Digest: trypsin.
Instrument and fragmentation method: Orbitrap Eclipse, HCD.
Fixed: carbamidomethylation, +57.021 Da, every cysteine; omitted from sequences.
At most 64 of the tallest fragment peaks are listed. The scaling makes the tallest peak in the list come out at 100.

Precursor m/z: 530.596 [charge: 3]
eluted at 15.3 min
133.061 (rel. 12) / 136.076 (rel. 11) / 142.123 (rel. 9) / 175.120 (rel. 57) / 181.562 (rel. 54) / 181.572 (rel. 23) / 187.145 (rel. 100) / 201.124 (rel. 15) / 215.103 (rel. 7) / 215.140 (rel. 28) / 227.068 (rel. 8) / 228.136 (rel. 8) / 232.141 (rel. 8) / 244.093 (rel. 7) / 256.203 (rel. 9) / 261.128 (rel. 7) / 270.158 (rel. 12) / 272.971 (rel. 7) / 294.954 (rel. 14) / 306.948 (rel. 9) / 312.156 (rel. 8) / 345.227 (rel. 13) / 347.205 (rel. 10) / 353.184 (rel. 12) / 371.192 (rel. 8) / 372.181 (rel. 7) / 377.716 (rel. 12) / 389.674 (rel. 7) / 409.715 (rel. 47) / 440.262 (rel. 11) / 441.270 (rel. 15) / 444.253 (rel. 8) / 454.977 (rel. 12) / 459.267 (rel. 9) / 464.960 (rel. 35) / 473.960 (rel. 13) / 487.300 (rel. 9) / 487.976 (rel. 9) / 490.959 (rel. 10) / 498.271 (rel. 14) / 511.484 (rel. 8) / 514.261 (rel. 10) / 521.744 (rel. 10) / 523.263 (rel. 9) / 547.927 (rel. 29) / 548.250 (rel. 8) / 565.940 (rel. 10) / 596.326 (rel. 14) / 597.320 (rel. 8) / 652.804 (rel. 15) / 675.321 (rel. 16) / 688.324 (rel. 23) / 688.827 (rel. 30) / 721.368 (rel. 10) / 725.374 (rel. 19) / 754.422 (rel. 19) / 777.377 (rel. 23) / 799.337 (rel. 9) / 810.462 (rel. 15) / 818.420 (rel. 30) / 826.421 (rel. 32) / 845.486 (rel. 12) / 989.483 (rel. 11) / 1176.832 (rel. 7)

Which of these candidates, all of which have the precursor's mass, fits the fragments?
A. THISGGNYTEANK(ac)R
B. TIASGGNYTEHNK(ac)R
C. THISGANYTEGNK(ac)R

The answer is TIASGGNYTEHNK(ac)R, option B.

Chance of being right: 0.99
Identified fragments: {"a2": 187.15, "y1": 175.12, "y6": 826.42, "y12²⁺ M+1": 688.83, "b2": 215.14, "y12²⁺": 688.32, "y5": 725.37, "y11²⁺": 652.80, "y4": 596.33, "y2": 345.23, "Y immonium": 136.08, "y7": 989.48, "y3": 459.27}